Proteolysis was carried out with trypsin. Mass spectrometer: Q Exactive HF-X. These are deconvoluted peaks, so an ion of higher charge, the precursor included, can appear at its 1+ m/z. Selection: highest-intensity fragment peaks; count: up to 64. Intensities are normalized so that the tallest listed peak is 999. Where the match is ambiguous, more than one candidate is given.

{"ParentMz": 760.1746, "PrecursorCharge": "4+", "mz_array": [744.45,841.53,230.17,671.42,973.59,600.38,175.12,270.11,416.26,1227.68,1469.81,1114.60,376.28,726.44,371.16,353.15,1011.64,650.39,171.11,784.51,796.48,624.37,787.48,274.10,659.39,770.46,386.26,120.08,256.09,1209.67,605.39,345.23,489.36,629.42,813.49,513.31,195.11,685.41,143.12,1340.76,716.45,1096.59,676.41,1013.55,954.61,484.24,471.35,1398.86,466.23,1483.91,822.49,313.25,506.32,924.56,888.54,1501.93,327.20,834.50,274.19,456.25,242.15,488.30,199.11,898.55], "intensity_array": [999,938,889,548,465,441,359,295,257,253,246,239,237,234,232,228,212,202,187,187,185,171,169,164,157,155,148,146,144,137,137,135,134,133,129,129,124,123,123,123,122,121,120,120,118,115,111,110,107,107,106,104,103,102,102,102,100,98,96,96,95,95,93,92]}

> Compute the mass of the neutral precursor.
3036.669 Da = 4 × (m/z − 1.00728).

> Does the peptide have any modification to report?
Yes: a TMT 6/10/11-plex tag on K5.

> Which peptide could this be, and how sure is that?
  DGTLK(tmt)PGDTIIEPTSGNTGIGLALAAAVR, 99%

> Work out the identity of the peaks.
175.12 -> y1, 274.19 -> y2, 345.23 -> y3, 416.26 -> y4, 600.38 -> y6, 671.42 -> y7, 784.51 -> y8, 841.53 -> y9, 954.61 -> y10, 1011.64 -> y11, 506.32 -> y11^2+, 274.10 -> b3, 744.45 -> b5, 1013.55 -> b8, 1114.60 -> b9, 1227.68 -> b10, 1340.76 -> b11, 1469.81 -> b12, 256.09 -> b3-H2O, 726.44 -> b5-H2O, 1096.59 -> b9-H2O, 1209.67 -> b10-H2O, 716.45 -> a5, 143.12 -> internal GI-CO, 171.11 -> internal GI, 199.11 -> internal PT, 242.15 -> internal GLA, 270.11 -> internal PGD, 371.16 -> internal PGDT, 471.35 -> internal LK(tmt), 484.24 -> internal PGDTI, 629.42 -> internal GTLK(tmt), 230.17 -> cleaved tag

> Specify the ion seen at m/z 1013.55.
The peak at m/z 1013.55 is assigned to b8, which represents the first 8 residues (DGTLKPGD), charge 1+.

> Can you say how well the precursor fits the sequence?
The error is +1.1 ppm relative to the theoretical m/z of 760.1737.

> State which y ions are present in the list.
y1, y2, y3, y4, y6, y7, y8, y9, y10 and y11.